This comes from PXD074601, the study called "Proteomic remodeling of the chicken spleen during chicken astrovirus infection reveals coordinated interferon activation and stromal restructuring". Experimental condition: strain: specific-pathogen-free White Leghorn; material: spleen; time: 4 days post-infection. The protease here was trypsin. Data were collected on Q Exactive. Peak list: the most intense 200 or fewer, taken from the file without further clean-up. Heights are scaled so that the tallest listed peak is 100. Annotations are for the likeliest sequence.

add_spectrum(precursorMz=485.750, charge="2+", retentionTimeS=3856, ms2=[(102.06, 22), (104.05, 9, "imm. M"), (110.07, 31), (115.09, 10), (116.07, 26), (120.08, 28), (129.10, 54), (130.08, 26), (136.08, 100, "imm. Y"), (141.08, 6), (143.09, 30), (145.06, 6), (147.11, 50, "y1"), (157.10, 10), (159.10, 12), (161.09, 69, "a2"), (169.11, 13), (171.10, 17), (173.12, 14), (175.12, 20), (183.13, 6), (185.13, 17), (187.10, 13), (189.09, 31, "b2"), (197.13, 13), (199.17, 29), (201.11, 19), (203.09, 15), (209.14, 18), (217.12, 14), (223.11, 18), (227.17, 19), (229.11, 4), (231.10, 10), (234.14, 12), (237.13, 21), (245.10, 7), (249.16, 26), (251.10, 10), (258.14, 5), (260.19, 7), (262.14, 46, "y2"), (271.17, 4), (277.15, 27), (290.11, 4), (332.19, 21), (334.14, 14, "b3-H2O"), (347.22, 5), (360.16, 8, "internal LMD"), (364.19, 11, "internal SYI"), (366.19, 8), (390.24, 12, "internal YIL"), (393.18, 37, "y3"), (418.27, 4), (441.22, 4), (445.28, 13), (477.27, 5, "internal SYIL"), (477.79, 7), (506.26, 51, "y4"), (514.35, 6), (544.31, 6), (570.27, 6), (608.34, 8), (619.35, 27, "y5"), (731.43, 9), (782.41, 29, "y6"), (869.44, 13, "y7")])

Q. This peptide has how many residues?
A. Length: 8 residues.

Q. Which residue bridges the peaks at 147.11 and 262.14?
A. The gap amounts to 115.03; the matching residue is aspartate (D) at residue mass 115.03.

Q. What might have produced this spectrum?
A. TSYILMDK (prob. 0.99)

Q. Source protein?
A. Glutathione synthetase (GSS, A0A8V0ZV37), residues 414 to 421.

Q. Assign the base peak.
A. m/z 136.08 is labelled imm. Y, which refers to the immonium ion of tyrosine.